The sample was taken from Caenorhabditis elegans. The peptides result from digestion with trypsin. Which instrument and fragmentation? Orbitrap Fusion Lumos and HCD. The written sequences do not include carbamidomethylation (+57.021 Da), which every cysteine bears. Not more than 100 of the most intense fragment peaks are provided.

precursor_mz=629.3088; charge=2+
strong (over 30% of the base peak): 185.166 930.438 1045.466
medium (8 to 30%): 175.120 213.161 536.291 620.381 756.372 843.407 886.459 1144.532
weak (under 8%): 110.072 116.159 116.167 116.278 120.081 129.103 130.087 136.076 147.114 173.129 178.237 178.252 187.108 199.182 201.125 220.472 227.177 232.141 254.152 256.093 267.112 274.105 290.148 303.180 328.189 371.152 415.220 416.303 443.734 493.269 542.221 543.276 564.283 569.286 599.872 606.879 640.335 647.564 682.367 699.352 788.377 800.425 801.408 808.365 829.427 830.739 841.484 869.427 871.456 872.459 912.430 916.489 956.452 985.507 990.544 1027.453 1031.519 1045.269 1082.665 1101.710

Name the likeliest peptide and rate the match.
{"LVDSSGYFVDR": "99%"}

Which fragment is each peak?
imm. F = 120.081; imm. Y = 136.076; y1 = 175.120; a2 = 185.166; b2 = 213.161; y2 = 290.148; b3 = 328.189; b4 = 415.220; y4 = 536.291; y5 = 699.352; y6 = 756.372; y7 = 843.407; y8-H2O = 912.430; y8 = 930.438; y9-H2O = 1027.453; y9 = 1045.466; y10 = 1144.532